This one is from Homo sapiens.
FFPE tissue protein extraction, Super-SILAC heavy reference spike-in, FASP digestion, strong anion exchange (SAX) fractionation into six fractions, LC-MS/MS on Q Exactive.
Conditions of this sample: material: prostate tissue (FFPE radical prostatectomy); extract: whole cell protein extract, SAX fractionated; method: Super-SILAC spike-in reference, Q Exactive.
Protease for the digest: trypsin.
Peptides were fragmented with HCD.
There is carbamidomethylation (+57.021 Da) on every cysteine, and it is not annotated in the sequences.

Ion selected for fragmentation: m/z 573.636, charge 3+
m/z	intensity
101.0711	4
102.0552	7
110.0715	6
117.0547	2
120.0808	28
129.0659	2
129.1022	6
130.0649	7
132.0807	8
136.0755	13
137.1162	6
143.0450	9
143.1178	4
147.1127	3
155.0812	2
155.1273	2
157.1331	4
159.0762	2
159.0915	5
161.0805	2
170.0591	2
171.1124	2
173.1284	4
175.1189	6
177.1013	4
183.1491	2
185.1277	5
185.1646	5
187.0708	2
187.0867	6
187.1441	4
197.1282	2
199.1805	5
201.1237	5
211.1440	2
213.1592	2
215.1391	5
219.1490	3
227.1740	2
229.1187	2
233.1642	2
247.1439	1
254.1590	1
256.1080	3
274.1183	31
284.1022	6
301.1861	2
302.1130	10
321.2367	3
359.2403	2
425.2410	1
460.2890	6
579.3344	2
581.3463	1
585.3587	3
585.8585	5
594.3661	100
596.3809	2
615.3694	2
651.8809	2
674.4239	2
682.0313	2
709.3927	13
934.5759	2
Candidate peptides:
* DWDDPRLFTLTALR | 0.99
Monoisotopic mass: 1717.8788 Da
Backbone bonds with an ion: 8 of 13
Protein's organism: Homo sapiens
Measured neutral mass: 1717.886 Da
Explained peaks:
- y1+, 175.1189
- y3+, 359.2403
- y4+, 460.2890
- y6+, 674.4239
- y8+, 934.5759
- y10++, 594.3661
- y11++, 651.8809
- y12++, 709.3927
- b2+, 302.1130
- y10-H2O++, 585.3587
- y10-NH3++, 585.8585
- b2-H2O+, 284.1022
- a2+, 274.1183
- internal-AL-CO, 157.1331
- internal-AL, 185.1277
- internal-TL-CO, 187.1441
- internal-TL-H2O, 197.1282
- internal-TL, 215.1391
- internal-PR, 254.1590
- F immonium, 120.0808
- W immonium, 159.0915